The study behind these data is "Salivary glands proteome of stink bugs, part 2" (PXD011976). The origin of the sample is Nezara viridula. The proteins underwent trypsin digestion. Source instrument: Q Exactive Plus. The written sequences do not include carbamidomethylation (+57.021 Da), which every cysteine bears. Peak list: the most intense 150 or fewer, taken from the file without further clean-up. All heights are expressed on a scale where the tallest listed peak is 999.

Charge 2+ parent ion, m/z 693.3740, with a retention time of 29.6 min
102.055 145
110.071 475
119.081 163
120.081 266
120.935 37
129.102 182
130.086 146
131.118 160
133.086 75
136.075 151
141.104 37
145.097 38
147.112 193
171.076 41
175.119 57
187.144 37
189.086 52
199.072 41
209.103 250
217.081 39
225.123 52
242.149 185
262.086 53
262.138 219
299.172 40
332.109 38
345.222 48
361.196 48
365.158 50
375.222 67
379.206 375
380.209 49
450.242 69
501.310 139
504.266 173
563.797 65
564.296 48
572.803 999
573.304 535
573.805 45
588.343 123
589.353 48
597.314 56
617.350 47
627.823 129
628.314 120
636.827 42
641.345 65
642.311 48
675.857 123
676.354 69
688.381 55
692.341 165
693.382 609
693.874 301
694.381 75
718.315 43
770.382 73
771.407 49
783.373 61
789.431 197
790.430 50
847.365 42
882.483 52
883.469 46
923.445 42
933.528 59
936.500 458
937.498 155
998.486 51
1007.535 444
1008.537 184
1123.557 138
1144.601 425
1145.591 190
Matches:
  LQHAFTAIELDK (99%)
Modifications: none; Formula: C63H100N16O19; Matched intensity: 65%; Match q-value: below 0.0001; Source protein: Glutaredoxin-2, mitochondrial (NEZAVI_LOCUS13809, A0A9P0HP51); Order not fixed by the main ion series: none
Explained peaks:
m/z 102.055: E immonium
m/z 110.071: H immonium
m/z 120.081: F immonium
m/z 129.102: y1-18
m/z 130.086: y1-17
m/z 147.112: y1
m/z 209.103: int(HA)
m/z 225.123: b2-17
m/z 242.149: b2
m/z 262.138: y2
m/z 361.196: b3-18
m/z 375.222: y3
m/z 379.206: b3
m/z 380.209: b3 13C
m/z 450.242: b4
m/z 504.266: y4
m/z 563.797: y10-18(2+)
m/z 564.296: y10-18(2+) 13C
m/z 572.803: y10(2+)
m/z 573.304: y10(2+) 13C
m/z 573.805: y10(2+) 13C2
m/z 597.314: b5
m/z 617.350: y5
m/z 627.823: y11-18(2+)
m/z 628.314: y11-17(2+)
m/z 636.827: y11(2+)
m/z 688.381: y6
m/z 789.431: y7
m/z 790.430: y7 13C
m/z 882.483: b8
m/z 936.500: y8
m/z 937.498: y8 13C
m/z 1007.535: y9
m/z 1008.537: y9 13C
m/z 1144.601: y10